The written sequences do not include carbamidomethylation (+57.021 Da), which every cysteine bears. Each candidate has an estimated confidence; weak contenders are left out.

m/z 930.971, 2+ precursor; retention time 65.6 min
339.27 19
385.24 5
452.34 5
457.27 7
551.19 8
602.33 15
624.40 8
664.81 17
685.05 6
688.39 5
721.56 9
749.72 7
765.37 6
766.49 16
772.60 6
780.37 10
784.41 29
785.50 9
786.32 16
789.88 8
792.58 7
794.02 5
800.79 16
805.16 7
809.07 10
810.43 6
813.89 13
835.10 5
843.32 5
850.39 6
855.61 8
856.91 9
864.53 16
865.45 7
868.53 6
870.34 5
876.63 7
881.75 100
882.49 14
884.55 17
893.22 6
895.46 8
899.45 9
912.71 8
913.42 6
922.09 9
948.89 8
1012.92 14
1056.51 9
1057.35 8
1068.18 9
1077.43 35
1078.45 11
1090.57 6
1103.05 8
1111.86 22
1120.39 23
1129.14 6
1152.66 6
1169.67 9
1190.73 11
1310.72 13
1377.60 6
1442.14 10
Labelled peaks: 881.75 [b9]; 1077.43 [y10]; 784.41 [b8]; 864.53 [b9-NH3 or b17++]; 766.49 [b8-H2O]; 1310.72 [b13]; 1190.73 [y11]; 1078.45 [y10 M+1]; 922.09 [p-H2O++]; 721.56 [b14++]; 785.50 [b8 M+1]; 551.19 [y5]; 895.46 [y17++]; 765.37 [y7]
ID: AATSQVLLPSKDVMQGTD
Confidence: 99%
Calculated monoisotopic mass: 1859.9299 Da; Explained intensity: 38%; Bond coverage: 7 of 17; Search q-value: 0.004; Measured neutral mass: 1859.927 Da; Termini: one end was not made by the enzyme; Residues the ladder does not order: A2-L7, S10-K11, D12-V13, Q15-D18

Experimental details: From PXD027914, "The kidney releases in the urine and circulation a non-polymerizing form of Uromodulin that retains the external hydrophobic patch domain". Material from Homo sapiens was analysed. Experimental condition: method: Orbitrap Fusion Lumos, chymotrypsin digest, CID. Digestion: chymotrypsin. Spectra were acquired by CID fragmentation. Low-resolution MS/MS; allow 0.5 m/z on fragment masses.